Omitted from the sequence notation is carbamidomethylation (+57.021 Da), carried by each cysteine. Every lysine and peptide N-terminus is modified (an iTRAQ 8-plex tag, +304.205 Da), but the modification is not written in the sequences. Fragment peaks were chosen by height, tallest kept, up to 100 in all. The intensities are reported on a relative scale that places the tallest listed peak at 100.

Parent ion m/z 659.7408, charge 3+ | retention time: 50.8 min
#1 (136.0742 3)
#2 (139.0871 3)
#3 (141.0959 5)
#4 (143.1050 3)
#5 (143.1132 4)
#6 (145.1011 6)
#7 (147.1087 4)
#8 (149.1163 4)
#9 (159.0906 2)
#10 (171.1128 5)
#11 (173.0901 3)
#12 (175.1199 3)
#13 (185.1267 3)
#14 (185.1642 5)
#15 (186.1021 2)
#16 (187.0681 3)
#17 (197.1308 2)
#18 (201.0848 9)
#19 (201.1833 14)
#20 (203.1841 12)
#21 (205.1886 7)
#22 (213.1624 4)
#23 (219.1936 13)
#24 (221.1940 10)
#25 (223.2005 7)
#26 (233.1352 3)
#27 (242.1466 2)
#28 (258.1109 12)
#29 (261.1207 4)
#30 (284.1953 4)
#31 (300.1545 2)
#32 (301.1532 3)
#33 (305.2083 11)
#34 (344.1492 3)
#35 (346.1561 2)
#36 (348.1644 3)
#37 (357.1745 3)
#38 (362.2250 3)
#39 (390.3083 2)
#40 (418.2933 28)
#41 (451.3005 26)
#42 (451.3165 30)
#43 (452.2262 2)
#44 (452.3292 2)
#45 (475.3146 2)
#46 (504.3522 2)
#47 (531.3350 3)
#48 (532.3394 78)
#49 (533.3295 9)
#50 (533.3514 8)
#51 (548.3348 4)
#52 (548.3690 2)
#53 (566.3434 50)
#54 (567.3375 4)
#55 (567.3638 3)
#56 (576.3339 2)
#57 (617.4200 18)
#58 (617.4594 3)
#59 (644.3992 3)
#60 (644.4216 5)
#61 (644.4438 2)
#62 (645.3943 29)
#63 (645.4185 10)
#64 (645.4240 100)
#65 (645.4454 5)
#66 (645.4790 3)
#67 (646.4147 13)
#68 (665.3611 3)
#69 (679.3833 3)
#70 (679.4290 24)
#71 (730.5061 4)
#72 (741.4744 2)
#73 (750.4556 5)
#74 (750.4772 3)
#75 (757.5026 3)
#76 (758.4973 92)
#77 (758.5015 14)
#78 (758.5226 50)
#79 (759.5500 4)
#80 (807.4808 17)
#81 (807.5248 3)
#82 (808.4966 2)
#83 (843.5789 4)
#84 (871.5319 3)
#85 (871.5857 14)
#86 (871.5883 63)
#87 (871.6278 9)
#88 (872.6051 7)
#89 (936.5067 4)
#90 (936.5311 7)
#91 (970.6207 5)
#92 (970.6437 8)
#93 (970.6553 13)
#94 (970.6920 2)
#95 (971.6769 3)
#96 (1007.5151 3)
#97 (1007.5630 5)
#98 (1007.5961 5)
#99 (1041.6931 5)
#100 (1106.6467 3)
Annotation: 451.3165 y1 +K; 566.3434 y2 +D; 679.4290 y3 +I; 750.4556 y4 +A; 807.4808 y5 +G; 936.5311 y6 +E; 1007.5630 y7 +A; 1106.6467 y8 +V; 418.2933 b1 +L; 532.3394 b2 +N; 645.4240 b3 +I; 758.5015 b4 +I; 871.5883 b5 +I; 970.6553 b6 +V; 1041.6931 b7 +A; 548.3348 y2-H2O; 741.4744 b4-NH3; 390.3083 a1; 504.3522 a2; 617.4200 a3; 730.5061 a4; 171.1128 internal-VA; 173.0901 internal-AE-CO; 185.1267 internal-AI; 201.0848 internal-AE; 242.1466 internal-GAI; 284.1953 internal-IVA; 300.1545 internal-VAE; 357.1745 internal-VAEG
Leading candidate: LNIIIVAEGAIDK
Assignment confidence: almost certain, 99%
Close rivals: nothing close
Modified residues: only the fixed ones
Theoretical neutral mass: 1976.2131 Da
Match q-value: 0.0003
Source protein: ATP-dependent 6-phosphofructokinase (PFKM, A0ABI8AH60)
Taxon: Felis catus
Measured neutral mass: 1976.201 Da
Residues the ladder does not order: none

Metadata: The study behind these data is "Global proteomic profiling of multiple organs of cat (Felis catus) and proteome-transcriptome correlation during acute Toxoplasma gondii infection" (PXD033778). Species of origin: Felis catus. Experimental condition: time: 7 days post-infection. The sample was digested using trypsin. Source instrument: TripleTOF 5600.